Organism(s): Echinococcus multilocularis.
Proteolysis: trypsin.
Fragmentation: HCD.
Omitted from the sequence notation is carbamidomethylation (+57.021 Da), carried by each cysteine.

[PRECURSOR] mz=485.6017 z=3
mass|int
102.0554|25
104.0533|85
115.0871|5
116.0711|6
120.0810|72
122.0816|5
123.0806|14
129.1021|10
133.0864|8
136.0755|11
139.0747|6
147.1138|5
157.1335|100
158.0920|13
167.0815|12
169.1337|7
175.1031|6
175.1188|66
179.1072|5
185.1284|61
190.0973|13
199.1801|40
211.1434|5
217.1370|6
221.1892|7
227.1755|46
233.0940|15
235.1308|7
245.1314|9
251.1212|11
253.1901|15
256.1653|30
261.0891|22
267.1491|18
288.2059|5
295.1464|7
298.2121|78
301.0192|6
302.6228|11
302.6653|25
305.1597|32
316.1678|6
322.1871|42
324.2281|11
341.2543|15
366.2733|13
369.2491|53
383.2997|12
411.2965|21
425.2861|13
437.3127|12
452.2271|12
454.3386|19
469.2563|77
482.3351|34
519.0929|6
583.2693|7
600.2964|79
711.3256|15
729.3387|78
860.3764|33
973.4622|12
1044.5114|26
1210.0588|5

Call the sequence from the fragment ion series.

The uncharged mass of the precursor at m/z 485.6017 (3+) is 1453.783 Da.

In the y series, reading runs from the C-terminus and begins at water plus a proton (19.018):
y1 175.1188: +156.1010 = R
y2 322.1871: +147.0683 = F
y3 469.2563: +147.0692 = F
y4 600.2964: +131.0401 = M
y5 729.3387: +129.0423 = E
y6 860.3764: +131.0377 = M
y7 973.4622: +113.0858 = L/I
Difference between MH+ and the last y ion: 481.33 = residues not identified by this step

b ions in order from the N-terminus, measured from a proton (1.007):
b2 185.1284: +184.1211 = perhaps A + L/I (order unknown)
b3 298.2121: +113.0837 = L/I
b4 411.2965: +113.0844 = L/I
b5 482.3351: +71.0386 = A

Result: (184.1211 Da)LLALMEMFFR, incomplete where a mass is shown. Each L may be isoleucine.

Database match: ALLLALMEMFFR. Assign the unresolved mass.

The gap of 184.1211 is AL, calculated 184.121.
The whole peptide comes to 1453.783 Da, against 1453.783 measured.

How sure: 99%
Fragment annotation: imm E (102.0554), imm M (104.0533), imm F (120.0810), a2+ (157.1335), y1-NH3+ (158.0920), y1+ (175.1188), b2+ (185.1284), internal LL-CO (199.1801), internal LM-CO (217.1370), internal LL (227.1755), internal ME-CO (233.0940), y3++ (235.1308), internal LM (245.1314), internal ME (261.0891), internal FF-CO (267.1491), internal FF (295.1464), b3+ (298.2121), y2-NH3+ (305.1597), internal ALM (316.1678), y2+ (322.1871), a4+ (383.2997), b4+ (411.2965), y3-NH3+ (452.2271), a5+ (454.3386), y3+ (469.2563), b5+ (482.3351), y4-NH3+ (583.2693), y4+ (600.2964), y5-H2O+ (711.3256), y5+ (729.3387), y6+ (860.3764), y7+ (973.4622)